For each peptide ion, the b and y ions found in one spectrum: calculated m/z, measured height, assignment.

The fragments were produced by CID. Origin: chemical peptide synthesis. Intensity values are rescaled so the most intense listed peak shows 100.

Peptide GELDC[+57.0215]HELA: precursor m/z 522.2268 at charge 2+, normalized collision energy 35
187.0713 9 b2
203.1390 1 y2
300.1554 9 b3
372.6527 1 y6++
415.1823 6 b4
421.1609 4 b7++
429.1947 41 y7++
469.2405 27 y4
477.7029 100 b8++
493.7160 6 y8++
575.2130 2 b5
629.2712 10 y5
712.2719 2 b6
744.2981 33 y6
841.3145 14 b7
857.3822 24 y7
954.3986 7 b8

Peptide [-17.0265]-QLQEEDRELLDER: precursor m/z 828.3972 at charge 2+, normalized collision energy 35
304.1616 65 y2
353.1819 34 b3
387.7032 2 y6++
419.1885 24 y3
465.7538 27 y7++
482.2245 39 b4
523.2673 3 y8++
532.2725 32 y4
611.2672 46 b5
645.3566 29 y5
652.3099 20 y10++
676.8201 3 b11++
716.3392 21 y11++
726.2941 37 b6
741.3414 5 b12++
772.8812 100 y12++
774.3992 23 y6
930.5003 33 y7
1011.4378 7 b8
1045.5272 70 y8
1124.5219 4 b9
1174.5698 24 y9
1237.6060 4 b10
1303.6124 19 y10
1352.6328 63 b11
1481.6754 25 b12

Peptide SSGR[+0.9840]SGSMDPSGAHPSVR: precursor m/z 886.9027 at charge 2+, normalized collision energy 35
454.2408 1 y9++
458.2722 31 y4
577.2746 2 y11++
595.3311 11 y5
649.3013 2 y13++
666.3682 3 y6
692.8173 9 y14++
723.3896 4 y7
751.3040 1 b8
799.8468 3 b17++
810.4217 2 y8
843.3867 2 y17++
866.3309 53 b9
907.4744 100 y9
1022.5014 8 y10
1153.5419 4 y11
1178.4742 3 b13
1240.5739 3 y12
1297.5953 5 y13
1315.5332 18 b14
1384.6274 10 y14
1598.6864 2 b17

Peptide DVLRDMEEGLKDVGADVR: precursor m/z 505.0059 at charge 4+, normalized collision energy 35
215.1026 11 b2
230.6293 3 y4++
259.1401 3 y5++
274.1874 5 y2
328.1867 2 b3
365.6812 3 b6++
366.1878 1 y7++
386.8753 2 y11+++
389.2143 12 y3
430.2025 15 b7++
460.2514 5 y4
467.8941 1 b12+++
473.5696 2 y13+++
484.2878 2 b4
486.7773 20 y9++
494.7238 9 b8++
515.2880 17 y10++
517.2729 9 y5
519.9241 2 b14+++
523.2346 3 b9++
543.6031 4 b15+++
563.9457 5 y15+++
579.8093 22 y11++
601.6404 100 y16+++
634.6631 2 y17+++
644.3306 5 y12++
701.3376 9 b12++
730.3552 3 b6
731.3682 2 y7
750.8718 8 b13++
779.3825 14 b14++
859.3978 4 b7

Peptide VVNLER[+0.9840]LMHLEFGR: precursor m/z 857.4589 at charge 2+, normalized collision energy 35
313.1870 12 b3
379.2088 47 y3
413.2451 9 b7++
426.2711 14 b4
508.2514 44 y4
547.2948 7 b9++
555.3137 26 b5
580.3057 3 y9++
603.8368 21 b10++
621.3355 42 y5
644.8270 17 y10++
668.3581 57 b11++
701.3690 37 y11++
758.3944 100 y6
807.9247 14 y13++
825.4829 16 b7
889.4349 41 y7
956.5234 13 b8
1002.5189 92 y8
1093.5823 19 b9
1159.6041 19 y9
1206.6664 24 b10
1288.6467 12 y10
1335.7090 13 b11
1482.7773 4 b12

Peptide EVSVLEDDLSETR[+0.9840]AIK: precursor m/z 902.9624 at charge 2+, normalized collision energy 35
260.1969 2 y2
316.1503 2 b3
331.2340 20 y3
415.2187 6 b4
488.3191 20 y4
528.3028 13 b5
589.3668 36 y5
639.3146 18 y11++
657.3454 11 b6
695.8566 10 y12++
718.4094 36 y6
737.8490 1 b13++
745.3909 8 y13++
772.3723 15 b7
773.3676 10 b14++
788.9069 23 y14++
805.4414 100 y7
829.9096 4 b15++
838.4411 1 y15++
887.3993 12 b8
918.5255 24 y8
1000.4833 25 b9
1033.5524 31 y9
1087.5154 12 b10
1148.5793 84 y10
1216.5580 13 b11
1277.6219 99 y11
1317.6056 13 b12
1390.7061 72 y12
1474.6908 13 b13
1489.7744 7 y13
1545.7279 10 b14
1576.8065 6 y14
1658.8119 34 b15

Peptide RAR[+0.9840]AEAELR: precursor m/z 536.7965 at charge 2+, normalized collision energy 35
175.1190 7 y1
228.1455 1 b2
288.2030 100 y2
488.2827 16 y4
585.3104 10 b5
617.3253 6 y5
656.3475 3 b6
688.3624 7 y6
785.3900 72 b7
898.4741 7 b8
916.4847 3 y8

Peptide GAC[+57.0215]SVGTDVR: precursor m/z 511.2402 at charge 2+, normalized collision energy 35
175.1190 2 y1
274.1874 14 y2
289.0965 10 b3
376.1285 4 b4
389.2143 7 y3
447.2109 50 y8++
475.1969 38 b5
490.2620 11 y4
532.2184 4 b6
547.2834 100 y5
633.2661 2 b7
646.3519 13 y6
733.3839 22 y7
748.2930 6 b8
847.3615 3 b9
893.4146 2 y8

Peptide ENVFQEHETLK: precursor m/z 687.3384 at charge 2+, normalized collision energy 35
244.0928 20 b2
260.1969 5 y2
314.1767 2 y5++
343.1612 17 b3
361.2445 20 y3
378.6980 5 y6++
442.6985 4 b7++
490.2871 31 y4
507.2198 6 b8++
516.2615 34 y8++
557.7437 15 b9++
565.7957 48 y9++
614.2856 22 b10++
618.2882 11 b5
622.8171 36 y10++
627.3461 56 y5
747.3308 10 b6
756.3887 69 y6
884.3897 84 b7
1013.4323 43 b8
1031.5156 100 y8
1114.4800 12 b9
1130.5841 16 y9
1227.5641 28 b10
1244.6270 4 y10

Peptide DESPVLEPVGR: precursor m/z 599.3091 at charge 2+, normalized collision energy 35
232.1404 5 y2
245.0768 17 b2
331.2088 1 y3
332.1089 24 b3
428.2616 89 y4
429.1616 11 b4
433.7584 100 y8++
477.2744 63 y9++
528.2300 20 b5
541.7957 6 y10++
557.3042 47 y5
641.3141 28 b6
670.3882 25 y6
769.4567 6 y7
770.3567 70 b7
866.5094 61 y8
867.4094 15 b8
953.5414 19 y9
966.4778 5 b9
1023.4993 2 b10

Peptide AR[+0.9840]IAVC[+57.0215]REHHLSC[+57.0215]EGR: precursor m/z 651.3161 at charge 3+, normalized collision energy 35
229.1295 4 b2
232.1404 7 y2
342.2136 3 b3
429.6980 18 y7++
498.2274 17 y8++
512.3191 1 b5
521.2137 2 y4
547.7798 3 b9++
562.7487 2 y9++
608.2457 33 y5
616.3093 20 b10++
640.7993 8 y10++
672.8513 7 b11++
720.8146 10 y11++
721.3298 31 y6
770.3488 16 y12++
805.8674 66 y13++
828.4509 1 b7
858.3887 12 y7
860.9039 18 b14++
862.4094 100 y14++
889.4147 1 b15++
957.4935 8 b8
1094.5524 5 b9